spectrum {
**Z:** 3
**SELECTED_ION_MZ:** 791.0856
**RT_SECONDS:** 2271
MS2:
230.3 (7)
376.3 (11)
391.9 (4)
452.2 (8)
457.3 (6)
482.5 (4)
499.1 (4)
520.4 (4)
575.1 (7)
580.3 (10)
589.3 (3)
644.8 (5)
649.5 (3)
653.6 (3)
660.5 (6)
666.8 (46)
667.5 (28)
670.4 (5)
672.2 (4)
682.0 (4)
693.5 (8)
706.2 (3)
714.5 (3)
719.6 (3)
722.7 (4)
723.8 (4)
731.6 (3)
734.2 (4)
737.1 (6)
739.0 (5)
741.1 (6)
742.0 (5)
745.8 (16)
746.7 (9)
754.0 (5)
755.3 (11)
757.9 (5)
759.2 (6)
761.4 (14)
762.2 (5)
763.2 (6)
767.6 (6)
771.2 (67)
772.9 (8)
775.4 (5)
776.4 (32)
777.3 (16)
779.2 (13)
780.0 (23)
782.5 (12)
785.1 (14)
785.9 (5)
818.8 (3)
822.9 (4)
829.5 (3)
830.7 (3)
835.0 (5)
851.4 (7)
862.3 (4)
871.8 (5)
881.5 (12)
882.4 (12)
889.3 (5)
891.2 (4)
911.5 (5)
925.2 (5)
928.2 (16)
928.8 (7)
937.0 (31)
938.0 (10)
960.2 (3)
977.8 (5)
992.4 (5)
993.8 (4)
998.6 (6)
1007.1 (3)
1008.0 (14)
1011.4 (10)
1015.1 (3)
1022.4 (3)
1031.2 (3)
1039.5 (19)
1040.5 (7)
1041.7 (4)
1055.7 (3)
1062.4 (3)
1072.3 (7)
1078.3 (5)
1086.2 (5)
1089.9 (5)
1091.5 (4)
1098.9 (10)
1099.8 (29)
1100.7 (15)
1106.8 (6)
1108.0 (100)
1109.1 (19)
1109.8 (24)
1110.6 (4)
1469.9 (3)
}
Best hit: (+229.16)-IRPGEQEHYESTIGFK(+229.16) with a sodium ion in place of a proton (+21.982 Da) (unlocalised)
Probability correct: 0.90
Precursor neutral mass: 2370.235 Da
Labelled peaks: 666.8 = y9^2, 776.4 = y5-H2O, 937.0 = y14^2, 1039.5 = b7, 745.8 = b10^2, 928.2 = y14-H2O^2, 777.3 = y5-H2O+i, 785.1 = precursor-H2O^3, 782.5 = b5, 881.5 = y6, 376.3 = y1, 580.3 = y3, 693.5 = y4, 1040.5 = b7+i, 998.6 = b15^2, 670.4 = b9^2, 653.6 = b4, 1015.1 = y15^2

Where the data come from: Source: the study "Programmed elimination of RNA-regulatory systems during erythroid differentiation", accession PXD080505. The study's record names Homo sapiens and Mus musculus. The study asks how the CTLH (GID) ubiquitin ligase complex, directed by YPEL5, eliminates RNA-regulatory proteins during late erythropoiesis. These runs are the 12 basic reversed-phase fractions of one TMT-multiplexed proteomics experiment on sorted blood reticulocytes, apparently comparing mice deficient in UBE2H or MAEA (CTLH pathway components) with controls. Conditions of this sample: material: sorted blood reticulocytes; method: TMT multiplexed, SPS-MS3 with FAIMS; fraction: BPRP fraction 06. Protein cleavage by trypsin. Frag. method: CID. Fragments were measured at unit resolution, so match them within 0.5 m/z.